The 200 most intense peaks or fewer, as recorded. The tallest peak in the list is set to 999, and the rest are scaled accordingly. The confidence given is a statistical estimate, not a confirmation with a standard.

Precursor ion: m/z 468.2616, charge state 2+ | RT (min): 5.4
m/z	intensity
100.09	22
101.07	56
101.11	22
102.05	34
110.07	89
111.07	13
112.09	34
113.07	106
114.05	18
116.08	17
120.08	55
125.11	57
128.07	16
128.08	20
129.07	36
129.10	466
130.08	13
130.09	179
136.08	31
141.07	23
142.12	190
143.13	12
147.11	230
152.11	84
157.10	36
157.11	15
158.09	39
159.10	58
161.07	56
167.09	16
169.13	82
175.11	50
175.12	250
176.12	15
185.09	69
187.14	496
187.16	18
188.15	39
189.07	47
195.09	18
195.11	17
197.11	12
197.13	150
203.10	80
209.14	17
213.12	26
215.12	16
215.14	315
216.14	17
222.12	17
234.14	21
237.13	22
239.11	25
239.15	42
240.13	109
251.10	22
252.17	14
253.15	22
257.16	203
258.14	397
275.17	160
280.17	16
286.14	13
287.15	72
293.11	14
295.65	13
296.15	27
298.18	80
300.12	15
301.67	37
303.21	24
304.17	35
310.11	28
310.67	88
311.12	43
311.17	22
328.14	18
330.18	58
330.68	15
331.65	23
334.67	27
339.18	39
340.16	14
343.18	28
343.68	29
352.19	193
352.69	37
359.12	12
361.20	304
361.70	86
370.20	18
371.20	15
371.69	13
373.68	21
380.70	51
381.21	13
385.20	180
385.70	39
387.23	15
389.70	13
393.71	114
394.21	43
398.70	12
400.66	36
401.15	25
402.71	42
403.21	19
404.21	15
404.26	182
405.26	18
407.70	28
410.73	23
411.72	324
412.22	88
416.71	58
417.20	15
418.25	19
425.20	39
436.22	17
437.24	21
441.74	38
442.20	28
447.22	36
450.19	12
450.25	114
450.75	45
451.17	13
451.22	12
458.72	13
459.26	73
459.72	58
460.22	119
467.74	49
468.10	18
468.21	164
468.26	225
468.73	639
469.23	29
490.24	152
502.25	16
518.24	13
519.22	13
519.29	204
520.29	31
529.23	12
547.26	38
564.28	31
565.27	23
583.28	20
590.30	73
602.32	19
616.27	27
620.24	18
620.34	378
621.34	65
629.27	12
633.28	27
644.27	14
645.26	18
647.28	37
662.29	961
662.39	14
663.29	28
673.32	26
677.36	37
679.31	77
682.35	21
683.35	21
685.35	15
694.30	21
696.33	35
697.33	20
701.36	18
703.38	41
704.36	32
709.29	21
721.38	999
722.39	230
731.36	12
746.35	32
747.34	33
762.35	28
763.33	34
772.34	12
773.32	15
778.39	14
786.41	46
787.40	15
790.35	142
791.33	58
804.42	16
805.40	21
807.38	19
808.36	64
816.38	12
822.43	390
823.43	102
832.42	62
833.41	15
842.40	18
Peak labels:
175.12,y1
303.21,y2
404.26,y3
519.29,y4
620.34,y5
310.67,y5++
721.38,y6
361.20,y6++
822.43,y7
411.72,y7++
215.14,b2
381.21,b7++
157.11,y1-H2O
158.09,y1-NH3
387.23,y3-NH3
602.32,y5-H2O
301.67,y5-H2O++
703.38,y6-H2O
704.36,y6-NH3
352.19,y6-H2O++
804.42,y7-H2O
805.40,y7-NH3
402.71,y7-H2O++
197.13,b2-H2O
298.18,b3-H2O
187.14,a2
459.26,prec-H2O++
468.26,prec++
175.11,int TT-CO
185.09,int TT-H2O
203.10,int TT
101.11,imm(K)
112.09,imm(R-NH3)
176.12,y1 M+1
188.15,a2 M+1
311.17,y5++ M+1
352.69,y6-H2O++ M+1
361.70,y6++ M+1
403.21,y7-H2O++ M+1
405.26,y3 M+1
412.22,y7++ M+1
520.29,y4 M+1
621.34,y5 M+1
722.39,y6 M+1
823.43,y7 M+1
Best hit: LTTTDTKR
Probability: 99%
PTMs: none; Molecular formula: C38H70N12O15; Calculated monoisotopic mass: 934.5084 Da; Intensity explained: 41%; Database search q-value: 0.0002; Measured neutral mass: 934.509 Da
Likely also present: FRADGDQK [z=2] - y1 147.11, y2 275.17, b2 304.17, y4 447.22, b4 490.24, b5 547.26, y6 633.28, b6 662.29, b7 790.35

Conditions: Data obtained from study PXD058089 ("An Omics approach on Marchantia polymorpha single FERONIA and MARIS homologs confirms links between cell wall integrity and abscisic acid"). Material from Marchantia polymorpha was analysed. The digest was prepared with trypsin. For these measurements the instrument was Q Exactive Plus and fragmentation was done by HCD.